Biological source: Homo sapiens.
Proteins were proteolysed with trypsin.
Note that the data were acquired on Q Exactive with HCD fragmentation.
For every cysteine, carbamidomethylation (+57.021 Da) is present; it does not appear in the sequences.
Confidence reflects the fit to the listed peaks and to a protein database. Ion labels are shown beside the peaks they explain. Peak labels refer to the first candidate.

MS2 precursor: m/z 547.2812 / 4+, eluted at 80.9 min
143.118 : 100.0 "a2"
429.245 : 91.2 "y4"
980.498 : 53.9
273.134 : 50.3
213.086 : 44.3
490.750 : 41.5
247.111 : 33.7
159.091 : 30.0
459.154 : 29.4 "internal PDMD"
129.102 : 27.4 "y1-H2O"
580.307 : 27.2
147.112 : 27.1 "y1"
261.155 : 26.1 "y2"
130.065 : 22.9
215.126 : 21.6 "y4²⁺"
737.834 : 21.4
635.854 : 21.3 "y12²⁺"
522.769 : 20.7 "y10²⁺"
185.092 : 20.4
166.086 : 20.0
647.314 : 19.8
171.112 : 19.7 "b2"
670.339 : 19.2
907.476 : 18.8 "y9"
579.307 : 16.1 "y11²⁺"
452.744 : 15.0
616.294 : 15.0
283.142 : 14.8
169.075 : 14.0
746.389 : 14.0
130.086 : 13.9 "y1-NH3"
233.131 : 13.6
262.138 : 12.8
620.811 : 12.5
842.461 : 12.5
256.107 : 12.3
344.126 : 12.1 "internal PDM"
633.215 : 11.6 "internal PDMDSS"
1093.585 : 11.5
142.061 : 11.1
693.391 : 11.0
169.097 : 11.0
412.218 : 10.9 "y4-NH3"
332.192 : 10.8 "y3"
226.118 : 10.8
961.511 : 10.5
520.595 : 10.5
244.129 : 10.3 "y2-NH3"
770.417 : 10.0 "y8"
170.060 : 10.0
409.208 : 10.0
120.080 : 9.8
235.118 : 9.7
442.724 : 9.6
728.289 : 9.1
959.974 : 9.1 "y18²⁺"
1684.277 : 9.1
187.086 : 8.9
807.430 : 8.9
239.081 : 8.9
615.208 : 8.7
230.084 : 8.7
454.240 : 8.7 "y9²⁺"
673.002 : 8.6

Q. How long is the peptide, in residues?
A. Peptide length = 21 residues.

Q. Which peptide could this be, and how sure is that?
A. GLPDMDSSILIHHNGGIPANK
P(correct): 0.99

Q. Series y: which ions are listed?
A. y1, y2, y3, y4, y8, y9, y10, y11, y12 and y18.

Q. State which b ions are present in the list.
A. b2.